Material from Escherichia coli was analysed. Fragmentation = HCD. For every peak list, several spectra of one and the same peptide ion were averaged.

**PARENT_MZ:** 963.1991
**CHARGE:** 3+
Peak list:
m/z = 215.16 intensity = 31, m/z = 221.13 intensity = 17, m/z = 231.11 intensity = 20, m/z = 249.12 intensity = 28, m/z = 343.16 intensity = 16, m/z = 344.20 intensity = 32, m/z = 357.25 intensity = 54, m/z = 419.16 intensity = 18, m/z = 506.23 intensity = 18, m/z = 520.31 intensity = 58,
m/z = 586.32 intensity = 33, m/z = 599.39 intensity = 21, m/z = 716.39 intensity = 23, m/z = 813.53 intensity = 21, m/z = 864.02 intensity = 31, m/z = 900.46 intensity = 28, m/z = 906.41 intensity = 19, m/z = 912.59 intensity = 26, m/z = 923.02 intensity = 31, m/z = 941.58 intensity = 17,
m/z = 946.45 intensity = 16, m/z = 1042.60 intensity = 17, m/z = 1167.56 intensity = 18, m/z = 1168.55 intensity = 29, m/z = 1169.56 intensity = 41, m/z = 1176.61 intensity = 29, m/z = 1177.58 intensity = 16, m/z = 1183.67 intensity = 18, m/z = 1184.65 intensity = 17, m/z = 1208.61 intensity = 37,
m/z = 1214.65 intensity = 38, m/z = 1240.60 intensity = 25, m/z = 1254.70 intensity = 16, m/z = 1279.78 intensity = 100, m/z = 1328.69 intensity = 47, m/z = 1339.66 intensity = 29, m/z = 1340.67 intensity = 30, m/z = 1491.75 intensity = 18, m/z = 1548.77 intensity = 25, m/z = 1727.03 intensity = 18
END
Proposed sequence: FTIAASF[+15.9949]GNVHGVYKPGNVVLTPTILR
Chance of being right: 60%
Not ruled out: none
Fragment matches: 1279.78 y12; 344.20 b3-H2O; 864.02 y16^2; 249.12 b2; 912.59 y8; 599.39 y5; 813.53 y7; 231.11 b2-H2O; 1183.67 y22-H2O^2; 1727.03 y16; 1184.65 b23-H2O^2; 221.13 a2; 1254.70 y24-H2O^2